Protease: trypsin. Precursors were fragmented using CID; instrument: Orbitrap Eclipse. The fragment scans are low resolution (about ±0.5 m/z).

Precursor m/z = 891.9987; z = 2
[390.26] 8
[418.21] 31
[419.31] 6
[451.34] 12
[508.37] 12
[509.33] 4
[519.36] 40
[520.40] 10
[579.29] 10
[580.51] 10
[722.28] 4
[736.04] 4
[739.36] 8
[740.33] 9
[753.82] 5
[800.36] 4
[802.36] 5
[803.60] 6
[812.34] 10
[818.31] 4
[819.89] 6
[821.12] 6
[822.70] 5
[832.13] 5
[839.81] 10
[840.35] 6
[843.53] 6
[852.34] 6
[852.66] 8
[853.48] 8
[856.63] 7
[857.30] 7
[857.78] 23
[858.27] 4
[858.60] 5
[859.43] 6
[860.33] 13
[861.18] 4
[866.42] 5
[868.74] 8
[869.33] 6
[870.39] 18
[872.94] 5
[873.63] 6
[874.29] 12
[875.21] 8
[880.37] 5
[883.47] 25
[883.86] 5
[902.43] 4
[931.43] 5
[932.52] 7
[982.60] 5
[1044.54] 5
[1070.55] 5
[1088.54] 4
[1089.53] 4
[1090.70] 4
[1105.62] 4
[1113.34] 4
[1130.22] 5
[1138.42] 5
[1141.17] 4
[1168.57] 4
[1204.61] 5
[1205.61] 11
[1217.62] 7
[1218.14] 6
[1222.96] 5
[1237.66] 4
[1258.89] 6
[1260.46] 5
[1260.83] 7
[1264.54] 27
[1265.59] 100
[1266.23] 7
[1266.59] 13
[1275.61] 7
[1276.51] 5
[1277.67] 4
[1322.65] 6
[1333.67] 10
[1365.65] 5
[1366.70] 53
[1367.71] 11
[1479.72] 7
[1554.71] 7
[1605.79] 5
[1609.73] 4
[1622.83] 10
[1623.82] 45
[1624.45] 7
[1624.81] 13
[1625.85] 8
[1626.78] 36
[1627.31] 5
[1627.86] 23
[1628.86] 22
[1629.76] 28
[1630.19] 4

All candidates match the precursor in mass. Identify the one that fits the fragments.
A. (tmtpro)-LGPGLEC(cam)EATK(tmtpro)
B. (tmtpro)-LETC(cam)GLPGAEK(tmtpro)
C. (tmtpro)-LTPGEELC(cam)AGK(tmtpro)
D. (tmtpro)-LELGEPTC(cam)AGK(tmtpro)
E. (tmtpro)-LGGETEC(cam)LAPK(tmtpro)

Option: C; peptide: (tmtpro)-LTPGEELC(cam)AGK(tmtpro).

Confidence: 0.99
Fragment assignments: y1 = 451.34 | y2 = 508.37 | y3 = 579.29 | y4 = 739.36 | y5 = 852.66 | y9 = 1264.54 | y10 = 1365.65 | b1 = 418.21 | b2 = 519.36 | b6 = 931.43 | b7 = 1044.54 | b8 = 1204.61 | b9 = 1275.61 | a1 = 390.26 | b1 M+1 = 419.31 | y2 M+1 = 509.33 | b2 M+1 = 520.40 | b9 M+1 = 1276.51